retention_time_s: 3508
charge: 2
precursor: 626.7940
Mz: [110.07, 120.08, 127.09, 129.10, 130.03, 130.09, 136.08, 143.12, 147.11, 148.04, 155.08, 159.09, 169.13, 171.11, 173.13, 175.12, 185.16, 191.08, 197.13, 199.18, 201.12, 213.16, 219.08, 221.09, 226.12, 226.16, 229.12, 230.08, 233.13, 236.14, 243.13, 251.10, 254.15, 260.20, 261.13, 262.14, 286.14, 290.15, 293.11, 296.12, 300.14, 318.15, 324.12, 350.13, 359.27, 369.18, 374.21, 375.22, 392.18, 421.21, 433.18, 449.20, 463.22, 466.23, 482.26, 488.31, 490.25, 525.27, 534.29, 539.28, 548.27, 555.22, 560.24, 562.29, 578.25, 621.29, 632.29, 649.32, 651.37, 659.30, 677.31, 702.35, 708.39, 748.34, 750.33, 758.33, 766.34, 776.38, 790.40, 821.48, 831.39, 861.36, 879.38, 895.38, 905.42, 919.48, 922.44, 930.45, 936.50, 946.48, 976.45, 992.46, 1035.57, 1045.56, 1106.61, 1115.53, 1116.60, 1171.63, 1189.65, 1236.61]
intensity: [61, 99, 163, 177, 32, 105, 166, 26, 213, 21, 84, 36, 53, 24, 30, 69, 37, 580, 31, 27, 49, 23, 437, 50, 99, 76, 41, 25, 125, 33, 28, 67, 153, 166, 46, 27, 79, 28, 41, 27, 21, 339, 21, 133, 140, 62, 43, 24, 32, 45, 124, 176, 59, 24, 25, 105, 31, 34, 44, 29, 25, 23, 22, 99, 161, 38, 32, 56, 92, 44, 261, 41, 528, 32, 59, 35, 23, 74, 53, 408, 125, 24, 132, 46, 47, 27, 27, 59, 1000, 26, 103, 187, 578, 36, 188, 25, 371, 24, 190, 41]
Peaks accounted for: {"y1+ +K": 147.11, "y2+ +D": 262.14, "y3+ +L": 375.22, "y4+ +D": 490.25, "y5+ +M": 621.29, "y6+ +E": 750.33, "y7+ +E": 879.38, "y8+ +L": 992.46, "b2+ +M[Oxidation]L": 261.13, "b3+ +L": 374.21, "b5+ +EE": 632.29, "y1-H2O+": 129.10, "y1-NH3+": 130.09, "y7-H2O+": 861.36, "b2-CH4SO+": 197.13, "a2+": 233.13}
Possible sequences:
1) M[Oxidation]LLEEMDLDK [0.90]
PTMs: oxidation on M1
Formula: C52H89N11O20S2
Calculated mass: 1251.5727 Da
Explained intensity: 12%
Bonds covered: 8 of 9
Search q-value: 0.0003

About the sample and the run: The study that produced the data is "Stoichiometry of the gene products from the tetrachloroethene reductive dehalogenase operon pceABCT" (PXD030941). Proteins were cut into peptides with trypsin. The data come from Orbitrap Exploris 480.